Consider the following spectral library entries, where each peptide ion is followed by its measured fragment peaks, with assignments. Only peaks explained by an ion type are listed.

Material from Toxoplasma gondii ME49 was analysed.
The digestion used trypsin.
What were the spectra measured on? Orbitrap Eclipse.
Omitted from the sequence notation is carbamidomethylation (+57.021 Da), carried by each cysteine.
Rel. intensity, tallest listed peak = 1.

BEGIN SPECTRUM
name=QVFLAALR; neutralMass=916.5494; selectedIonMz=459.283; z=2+
mass	Abund	assignment
789.50	0.07	y_7
690.43	1.00	y_6
543.36	0.40	y_5
541.31	0.03	b_5-H2O
450.28	0.19	prec-H2O^2
430.28	0.52	y_4
403.23	0.03	internal-FLAA
359.24	0.17	y_3
358.18	0.05	b_3-NH3
357.19	0.06	b_3-H2O
342.21	0.05	y_3-NH3
332.20	0.06	internal-FLA
288.20	0.05	y_2
271.18	0.06	y_2-NH3
261.16	0.05	internal-FL
233.16	0.13	internal-FL-CO
228.13	0.08	b_2
211.11	0.04	b_2-NH3
210.12	0.15	b_2-H2O
200.14	0.28	a_2
185.13	0.03	internal-LA
175.12	0.25	y_1
158.09	0.04	y_1-NH3
157.13	0.03	internal-LA-CO
120.08	0.53	immonium F
101.07	0.08	a_1
86.10	0.55	immonium L/I
84.04	0.09	immonium Q-NH3
END SPECTRUM
Confidence: 0.99